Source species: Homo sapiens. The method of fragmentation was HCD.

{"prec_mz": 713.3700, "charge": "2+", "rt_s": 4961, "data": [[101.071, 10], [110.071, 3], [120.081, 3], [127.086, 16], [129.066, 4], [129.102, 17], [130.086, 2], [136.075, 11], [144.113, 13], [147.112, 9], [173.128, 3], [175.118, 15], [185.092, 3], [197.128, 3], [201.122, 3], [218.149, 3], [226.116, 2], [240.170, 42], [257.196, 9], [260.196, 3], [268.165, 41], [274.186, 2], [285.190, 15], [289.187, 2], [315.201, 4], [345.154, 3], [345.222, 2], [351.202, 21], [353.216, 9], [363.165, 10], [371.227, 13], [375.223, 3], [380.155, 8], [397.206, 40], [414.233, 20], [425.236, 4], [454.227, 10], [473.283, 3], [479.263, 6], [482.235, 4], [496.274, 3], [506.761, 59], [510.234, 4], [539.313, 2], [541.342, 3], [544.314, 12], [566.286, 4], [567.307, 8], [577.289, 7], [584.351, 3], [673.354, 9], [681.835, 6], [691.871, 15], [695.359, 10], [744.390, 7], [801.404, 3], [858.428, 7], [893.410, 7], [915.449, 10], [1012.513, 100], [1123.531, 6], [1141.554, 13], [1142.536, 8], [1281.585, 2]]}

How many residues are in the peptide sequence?
Its length is 14 residues.

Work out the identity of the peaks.
175.118 = y1 +R | 274.186 = y2 +V | 345.222 = y3 +A | 473.283 = y4 +Q | 544.314 = y5 +A | 673.354 = y6 +E | 744.390 = y7 +A | 801.404 = y8 +G | 858.428 = y9 +G | 915.449 = y10 +G | 1012.513 = y11 +P | 506.761 = y11++ | 1141.554 = y12 +E | 285.190 = b2 +[+43.0058]-KL | 414.233 = b3 +E | 1123.531 = y12-H2O | 268.165 = b2-NH3 | 397.206 = b3-NH3 | 144.113 = a1 | 257.196 = a2 | 129.066 = int(GA) | 101.071 = imm(Q)

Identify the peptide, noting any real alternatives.
[+43.0058]-KLEPGGGAEAQAVR
Assignment confidence: 90%

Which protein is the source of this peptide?
Filamin-C (FLNC, Q14315), residues 1014 to 1027.

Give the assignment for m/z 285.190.
mz=285.190; ion=b2; description=the first 2 residues (KL), charge 1+

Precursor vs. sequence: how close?
A theoretical m/z of 713.3759 puts the error at -8.2 ppm.